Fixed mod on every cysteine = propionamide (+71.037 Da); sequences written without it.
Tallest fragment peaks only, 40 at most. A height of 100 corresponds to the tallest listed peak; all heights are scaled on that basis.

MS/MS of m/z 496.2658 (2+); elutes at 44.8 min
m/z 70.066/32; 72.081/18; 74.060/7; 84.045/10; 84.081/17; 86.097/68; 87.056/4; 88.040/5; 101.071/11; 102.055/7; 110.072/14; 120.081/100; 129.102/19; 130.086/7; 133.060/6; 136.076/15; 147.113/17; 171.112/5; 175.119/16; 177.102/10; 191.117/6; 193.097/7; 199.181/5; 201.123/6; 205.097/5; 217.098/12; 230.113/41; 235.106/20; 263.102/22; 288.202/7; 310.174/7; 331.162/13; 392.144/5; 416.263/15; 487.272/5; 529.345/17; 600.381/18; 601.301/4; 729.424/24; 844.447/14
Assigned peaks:
* 120.081 = Imm-F
* 86.097 = Imm-L/I
* 729.424 = y6
* 263.102 = b2
* 235.106 = a2
* 600.381 = y5
* 529.345 = y4
* 175.119 = y1
* 416.263 = y3
* 844.447 = y7
* 101.071 = Imm-Q
* 84.045 = Imm-E-18
* 102.055 = Imm-E
* 288.202 = y2
* 392.144 = b3
* 88.040 = Imm-D
Sequence: FDEAIQLR (prob. 0.99)
Calculated mass: 990.5134 Da
Precursor mass error: +3.6 ppm
Neutral mass: 990.517 Da
Stretches of unproven order: none

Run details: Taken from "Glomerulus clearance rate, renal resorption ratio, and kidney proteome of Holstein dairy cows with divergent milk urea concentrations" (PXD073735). The sample derives from Bos taurus. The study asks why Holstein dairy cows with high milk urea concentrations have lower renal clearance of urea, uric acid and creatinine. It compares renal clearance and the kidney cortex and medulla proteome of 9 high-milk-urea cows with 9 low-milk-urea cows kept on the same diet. Recorded for this sample: strain: German Holstein; material: kidney cortex and medulla; medium: total mixed ration, 15% crude protein. The peptides come from proteins digested with trypsin. Analysis was carried out on Q Exactive HF.